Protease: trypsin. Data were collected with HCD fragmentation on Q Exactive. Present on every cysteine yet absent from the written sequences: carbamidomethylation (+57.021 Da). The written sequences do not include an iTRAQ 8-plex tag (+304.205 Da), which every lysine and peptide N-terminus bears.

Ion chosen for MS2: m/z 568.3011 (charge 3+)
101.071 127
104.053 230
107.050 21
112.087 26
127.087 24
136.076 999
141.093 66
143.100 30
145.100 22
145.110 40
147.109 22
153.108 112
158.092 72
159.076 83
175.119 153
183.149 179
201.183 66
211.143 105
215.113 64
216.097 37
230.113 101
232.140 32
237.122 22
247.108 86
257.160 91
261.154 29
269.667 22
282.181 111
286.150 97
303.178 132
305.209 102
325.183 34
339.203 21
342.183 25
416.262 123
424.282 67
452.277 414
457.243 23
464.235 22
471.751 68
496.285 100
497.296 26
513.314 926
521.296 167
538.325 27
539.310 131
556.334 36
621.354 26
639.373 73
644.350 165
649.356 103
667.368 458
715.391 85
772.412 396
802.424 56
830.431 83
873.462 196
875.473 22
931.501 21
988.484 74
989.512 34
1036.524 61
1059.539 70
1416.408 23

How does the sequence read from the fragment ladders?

With m/z 568.3011 and charge 3+, the precursor has a neutral mass of 1701.881 Da.

Reading the y ions from the C-terminus, with water plus a proton (19.018) as the start:
y1 175.119: +156.101 = R
y2 232.140: +57.021 = G
y3 303.178: +71.038 = A
y4 416.262: +113.084 = L/I
y5 513.314: +97.052 = P
y6 644.350: +131.036 = M
y7 715.391: +71.041 = A
y8 772.412: +57.021 = G
y9 873.462: +101.050 = T
y10 1036.524: +163.062 = Y
Beyond the last y ion, up to the whole peptide (MH+): 666.36 = an unassigned stretch

The b ladder begins at 1.007 (a proton) and is read from the N-terminus:
b1 452.277: +451.270 = F with the terminal +304.21
b2 539.310: +87.033 = S
b3 667.368: +128.058 = Q
b4 830.431: +163.063 = Y
b ion 1059.539: +229.108 = a gap, perhaps Q + T

Assigned peptide FSQYTGAMPLAGR, theoretical mass 1701.882 Da. Note that the steps do not separate L from I.

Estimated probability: 99%
Ion assignments:
136.076 → imm. Y
513.314 → y5
667.368 → b3
452.277 → b1
772.412 → y8
104.053 → imm. M
873.462 → y9
183.149 → internal PL-CO
521.296 → b2-H2O
644.350 → y6
175.119 → y1
303.178 → y3
539.310 → b2
101.071 → imm. Q
416.262 → y4
282.181 → internal PLA
211.143 → internal PL
649.356 → b3-H2O
230.113 → internal TGA
496.285 → y5-NH3
286.150 → y3-NH3
257.160 → y5^2
715.391 → y7
159.076 → internal TG
830.431 → b4
639.373 → a3
158.092 → y1-NH3
1059.539 → b7
424.282 → a1
215.113 → y2-NH3
1036.524 → y10
216.097 → internal SQ
232.140 → y2
112.087 → imm. R-NH3
342.183 → internal MPL
339.203 → internal PLAG